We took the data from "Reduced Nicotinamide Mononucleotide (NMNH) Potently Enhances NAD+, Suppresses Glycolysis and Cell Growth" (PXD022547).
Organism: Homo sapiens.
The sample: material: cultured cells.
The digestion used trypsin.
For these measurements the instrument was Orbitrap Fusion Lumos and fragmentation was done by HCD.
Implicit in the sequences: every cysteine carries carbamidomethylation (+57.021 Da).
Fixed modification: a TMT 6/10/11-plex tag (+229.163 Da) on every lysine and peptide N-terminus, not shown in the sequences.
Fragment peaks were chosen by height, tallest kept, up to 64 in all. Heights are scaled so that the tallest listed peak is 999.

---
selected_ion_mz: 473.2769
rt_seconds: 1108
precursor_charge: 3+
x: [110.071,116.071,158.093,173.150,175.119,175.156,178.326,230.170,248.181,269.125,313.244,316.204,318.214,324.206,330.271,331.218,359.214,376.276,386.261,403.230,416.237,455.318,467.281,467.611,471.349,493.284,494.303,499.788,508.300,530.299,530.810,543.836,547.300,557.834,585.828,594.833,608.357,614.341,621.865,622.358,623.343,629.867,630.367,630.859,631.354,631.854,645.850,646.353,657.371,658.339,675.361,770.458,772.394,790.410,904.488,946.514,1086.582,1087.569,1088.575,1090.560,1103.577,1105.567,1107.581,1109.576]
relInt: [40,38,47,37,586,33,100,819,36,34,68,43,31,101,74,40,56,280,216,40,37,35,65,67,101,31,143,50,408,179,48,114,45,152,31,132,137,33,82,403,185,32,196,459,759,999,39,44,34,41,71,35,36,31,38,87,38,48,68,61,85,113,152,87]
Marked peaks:
m/z 175.12: y1 +R
m/z 403.23: y3 +VE
m/z 359.21: b1 +E
m/z 416.24: b2 +G
m/z 658.34: b4 +NQ
m/z 508.30: b5++ +K
m/z 557.83: b6++ +V
m/z 622.36: b7++ +E
m/z 158.09: y1-NH3
m/z 493.28: y6-NH3++
m/z 499.79: b5-NH3++
m/z 331.22: a1
m/z 230.17: cleaved tag
Possible peptides:
1. EGNQKVER: 0.99
Monoisotopic mass: 1416.8091 Da
Error: -0.1 ppm
Intensity explained: 31%
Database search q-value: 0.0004
Protein match: Optineurin (OPTN, Q96CV9)
Protein's organism: Homo sapiens
Measured neutral mass: 1416.809 Da
Residues the ladder does not order: N3-Q4